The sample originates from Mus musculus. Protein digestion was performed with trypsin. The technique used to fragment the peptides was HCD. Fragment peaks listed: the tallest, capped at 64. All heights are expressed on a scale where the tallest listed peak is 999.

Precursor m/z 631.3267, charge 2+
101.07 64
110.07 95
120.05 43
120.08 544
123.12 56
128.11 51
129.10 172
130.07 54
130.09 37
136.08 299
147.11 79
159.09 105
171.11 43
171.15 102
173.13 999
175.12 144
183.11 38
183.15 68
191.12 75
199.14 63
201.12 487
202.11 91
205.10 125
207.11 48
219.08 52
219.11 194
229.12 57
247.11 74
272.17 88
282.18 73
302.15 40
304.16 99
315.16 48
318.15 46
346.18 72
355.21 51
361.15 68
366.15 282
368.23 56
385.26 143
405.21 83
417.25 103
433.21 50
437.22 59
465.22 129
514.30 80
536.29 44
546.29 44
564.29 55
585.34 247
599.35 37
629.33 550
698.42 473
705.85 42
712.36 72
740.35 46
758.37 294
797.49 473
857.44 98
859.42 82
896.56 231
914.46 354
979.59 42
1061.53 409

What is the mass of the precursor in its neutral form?
(m/z − 1.00728) × 2 = 1260.639 Da.

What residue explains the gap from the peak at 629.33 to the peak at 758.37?
Difference 129.04, in line with glutamate (E) (residue mass 129.04).

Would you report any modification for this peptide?
Yes. Modification list: formylation on T10.

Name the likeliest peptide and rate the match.
TVFGVEPDLT[Formyl]R (very likely, 90%)

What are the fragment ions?
- imm(F), 120.08
- a2, 173.13
- y1, 175.12
- b2-H2O, 183.11
- b2, 201.12
- int(FG), 205.10
- int(VE), 229.12
- y2, 304.16
- y5(2+), 315.16
- b4, 405.21
- int(FGVE), 433.21
- y5, 629.33
- y6-H2O, 740.35
- y6, 758.37
- y7, 857.44
- y8, 914.46
- y9, 1061.53

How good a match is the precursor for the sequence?
Error +3.0 ppm vs. calculated m/z 631.3248.

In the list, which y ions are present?
y1, y2, y5, y6, y7, y8 and y9.